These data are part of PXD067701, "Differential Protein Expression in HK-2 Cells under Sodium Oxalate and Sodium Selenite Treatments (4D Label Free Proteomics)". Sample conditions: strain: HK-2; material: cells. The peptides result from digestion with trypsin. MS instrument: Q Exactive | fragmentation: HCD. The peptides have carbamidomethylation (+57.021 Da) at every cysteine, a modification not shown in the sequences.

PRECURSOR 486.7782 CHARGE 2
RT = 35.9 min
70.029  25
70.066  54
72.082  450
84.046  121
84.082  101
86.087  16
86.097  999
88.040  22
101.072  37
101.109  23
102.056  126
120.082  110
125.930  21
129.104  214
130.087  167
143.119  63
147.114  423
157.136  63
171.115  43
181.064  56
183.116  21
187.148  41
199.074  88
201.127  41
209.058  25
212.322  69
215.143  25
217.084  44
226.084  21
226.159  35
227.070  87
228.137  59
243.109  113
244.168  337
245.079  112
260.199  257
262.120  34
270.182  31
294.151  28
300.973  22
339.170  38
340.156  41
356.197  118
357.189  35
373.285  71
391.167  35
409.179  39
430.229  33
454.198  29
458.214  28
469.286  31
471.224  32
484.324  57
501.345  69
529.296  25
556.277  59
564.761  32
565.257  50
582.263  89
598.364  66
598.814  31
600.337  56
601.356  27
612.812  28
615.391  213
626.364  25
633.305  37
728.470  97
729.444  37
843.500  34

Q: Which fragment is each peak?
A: 147.114 is y_1, 260.199 is y_2, 373.285 is y_3, 501.345 is y_4, 615.391 is y_5, 728.470 is y_6, 843.500 is y_7, 245.079 is b_2, 129.104 is y_1-H2O, 130.087 is y_1-NH3, 598.364 is y_5-NH3, 227.070 is b_2-H2O, 340.156 is b_3-H2O, 454.198 is b_4-H2O, 582.263 is b_5-H2O, 102.056 is a_1, 217.084 is a_2, 228.137 is internal LN, 243.109 is internal NQ, 356.197 is internal LNQ, 469.286 is internal LNQL, 471.224 is internal DLNQ, 84.046 is Imm-E-H2O, 84.082 is Imm-K-NH3, 86.097 is Imm-L/I, 88.040 is Imm-D, 101.072 is Imm-Q, 101.109 is Imm-K

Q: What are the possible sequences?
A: EDLNQLIK
Reliability: near certain, 99%
Could also be: none

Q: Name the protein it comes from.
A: Nucleolar complex protein 3 homolog (NOC3L, Q8WTT2), residues 770 to 777.